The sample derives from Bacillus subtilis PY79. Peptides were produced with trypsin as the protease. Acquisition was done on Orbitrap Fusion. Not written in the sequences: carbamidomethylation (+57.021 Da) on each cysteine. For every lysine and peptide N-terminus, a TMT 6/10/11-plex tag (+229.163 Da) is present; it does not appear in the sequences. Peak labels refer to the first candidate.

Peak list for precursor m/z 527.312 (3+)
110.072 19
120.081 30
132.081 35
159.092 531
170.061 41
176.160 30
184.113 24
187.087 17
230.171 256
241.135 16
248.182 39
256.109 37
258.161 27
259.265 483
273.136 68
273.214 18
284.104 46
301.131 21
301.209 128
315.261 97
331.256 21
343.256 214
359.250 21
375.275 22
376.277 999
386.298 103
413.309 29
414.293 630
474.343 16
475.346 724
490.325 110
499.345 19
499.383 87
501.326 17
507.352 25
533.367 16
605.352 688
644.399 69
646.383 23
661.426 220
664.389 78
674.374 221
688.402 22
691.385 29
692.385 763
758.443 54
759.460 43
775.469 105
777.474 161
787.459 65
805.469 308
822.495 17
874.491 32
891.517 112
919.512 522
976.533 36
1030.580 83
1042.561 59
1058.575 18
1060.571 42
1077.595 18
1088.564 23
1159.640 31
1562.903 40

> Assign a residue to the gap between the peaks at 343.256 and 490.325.
The observed gap, 147.069, agrees with the residue mass of phenylalanine (F), 147.068.

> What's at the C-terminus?
Lysine, i.e. K.

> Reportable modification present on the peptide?
Nope.

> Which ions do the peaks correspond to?
120.081	Imm-F
159.092	Imm-W
230.171	cleaved tag
273.136	internal NW-CO
301.131	internal NW
315.261	a_1+
343.256	b_1+
359.250	y_1-NH3+
376.277	y_1+
475.346	y_2+
490.325	b_2+
605.352	b_3+
644.399	y_3-NH3+
661.426	y_3+
664.389	a_4+
674.374	b_4-H2O+
692.385	b_4+
758.443	y_4-NH3+
775.469	y_4+
777.474	a_5+
787.459	b_5-H2O+
805.469	b_5+
891.517	a_6+
919.512	b_6+
1088.564	b_7-NH3+

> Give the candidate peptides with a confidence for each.
IFDSLNWVK
Posterior probability: 99%
Lower-ranked matches: n/a

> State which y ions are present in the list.
y1, y2, y3 and y4.

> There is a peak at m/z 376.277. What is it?
For m/z 376.277, the assignment is y_1+: the last residue (K), charge 1+.